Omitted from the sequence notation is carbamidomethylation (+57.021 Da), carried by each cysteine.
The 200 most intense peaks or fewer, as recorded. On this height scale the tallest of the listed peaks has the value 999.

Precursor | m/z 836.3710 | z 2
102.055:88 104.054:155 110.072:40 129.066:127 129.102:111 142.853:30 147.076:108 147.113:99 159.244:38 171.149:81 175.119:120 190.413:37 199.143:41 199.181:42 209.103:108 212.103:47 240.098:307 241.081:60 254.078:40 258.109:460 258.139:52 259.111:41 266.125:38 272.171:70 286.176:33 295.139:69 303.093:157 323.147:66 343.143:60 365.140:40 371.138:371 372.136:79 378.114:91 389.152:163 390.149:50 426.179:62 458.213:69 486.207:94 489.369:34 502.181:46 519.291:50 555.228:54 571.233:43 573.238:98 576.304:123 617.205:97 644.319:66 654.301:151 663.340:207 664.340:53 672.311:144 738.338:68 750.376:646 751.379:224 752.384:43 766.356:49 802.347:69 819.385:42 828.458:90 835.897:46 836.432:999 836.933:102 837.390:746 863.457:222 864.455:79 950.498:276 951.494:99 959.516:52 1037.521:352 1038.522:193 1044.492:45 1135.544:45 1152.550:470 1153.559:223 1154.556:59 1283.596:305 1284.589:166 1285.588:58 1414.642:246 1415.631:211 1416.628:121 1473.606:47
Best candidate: EQMMN(+0.98)SSISSGSGSLR, probability 99%
Mods: deamidation on N5 | Calculated monoisotopic mass: 1670.7240 Da | Error: +2.1 ppm | Explained intensity: 54% | Bonds covered: 11 of 15 | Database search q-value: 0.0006 | Observed mass: 1670.727 Da | Order taken from the database: E1-Q2, S12-L15
Fragment assignments: 102.055 [a1], 104.054 [imm M], 175.119 [y1], 240.098 [b2-H2O], 241.081 [b2-NH3], 258.109 [b2], 259.111 [b2 isotope], 371.138 [b3-H2O], 378.114 [int(MMN(+0.98))], 389.152 [b3], 502.181 [b4-H2O], 519.291 [y5], 576.304 [y6], 617.205 [b5-H2O], 663.340 [y7], 664.340 [y7 isotope], 750.376 [y8], 751.379 [y8 isotope], 752.384 [y8 2nd isotope], 863.457 [y9], 864.455 [y9 isotope], 950.498 [y10], 951.494 [y10 isotope], 1037.521 [y11], 1038.522 [y11 isotope], 1135.544 [y12-NH3], 1152.550 [y12], 1153.559 [y12 isotope], 1154.556 [y12 2nd isotope], 1283.596 [y13], 1284.589 [y13 isotope], 1285.588 [y13 2nd isotope], 1414.642 [y14]

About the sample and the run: Biological source: Homo sapiens. Experimental condition: material: brain tissue; clinical group: idiopathic Parkinson's disease. The protease here was trypsin. Fragment spectra were generated by HCD and measured on Q Exactive HF.